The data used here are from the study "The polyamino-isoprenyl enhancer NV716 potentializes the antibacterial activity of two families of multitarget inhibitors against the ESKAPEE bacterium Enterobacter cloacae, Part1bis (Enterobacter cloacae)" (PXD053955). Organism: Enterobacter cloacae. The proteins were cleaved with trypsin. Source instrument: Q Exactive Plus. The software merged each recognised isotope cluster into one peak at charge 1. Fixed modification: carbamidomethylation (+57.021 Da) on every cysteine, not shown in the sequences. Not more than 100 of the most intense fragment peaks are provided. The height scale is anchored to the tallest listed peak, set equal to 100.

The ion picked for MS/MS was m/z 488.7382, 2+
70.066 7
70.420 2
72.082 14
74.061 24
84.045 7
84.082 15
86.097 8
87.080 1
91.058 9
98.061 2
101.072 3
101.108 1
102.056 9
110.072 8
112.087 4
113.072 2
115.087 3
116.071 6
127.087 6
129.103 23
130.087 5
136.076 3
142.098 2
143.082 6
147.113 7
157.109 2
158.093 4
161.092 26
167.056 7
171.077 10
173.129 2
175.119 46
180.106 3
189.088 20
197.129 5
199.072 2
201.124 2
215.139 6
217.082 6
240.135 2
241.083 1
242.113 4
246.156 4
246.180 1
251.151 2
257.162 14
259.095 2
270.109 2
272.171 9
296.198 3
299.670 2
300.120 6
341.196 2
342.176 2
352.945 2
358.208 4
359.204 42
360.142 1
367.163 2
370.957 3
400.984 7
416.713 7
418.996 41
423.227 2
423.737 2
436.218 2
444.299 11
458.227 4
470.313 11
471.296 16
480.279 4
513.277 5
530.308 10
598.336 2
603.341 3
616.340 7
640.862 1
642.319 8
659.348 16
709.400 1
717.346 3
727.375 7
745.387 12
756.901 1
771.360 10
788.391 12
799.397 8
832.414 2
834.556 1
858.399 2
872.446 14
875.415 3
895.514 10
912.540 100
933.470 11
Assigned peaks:
- 175.12: y1
- 359.20: y3
- 530.31: y4
- 659.35: y5
- 788.39: y6
- 189.09: b2
- 157.11: y1-H2O
- 158.09: y1-NH3
- 341.20: y3-H2O
- 342.18: y3-NH3
- 513.28: y4-NH3
- 642.32: y5-NH3
- 771.36: y6-NH3
- 858.40: y7-NH3
- 171.08: b2-H2O
- 300.12: b3-H2O
- 74.06: a1
- 161.09: a2
- 70.07: immonium P
- 84.05: immonium E-H2O
- 102.06: immonium E
- 112.09: immonium R-NH3
Sequence: TSEEK[Carbamyl]PSR (90%)
Elemental formula: C38H65N13O17; Theoretical neutral mass: 975.4621 Da; Explained intensity: 35%; Backbone bonds with an ion: 5 of 7; Residues the ladder does not order: T1-S2, P6-S7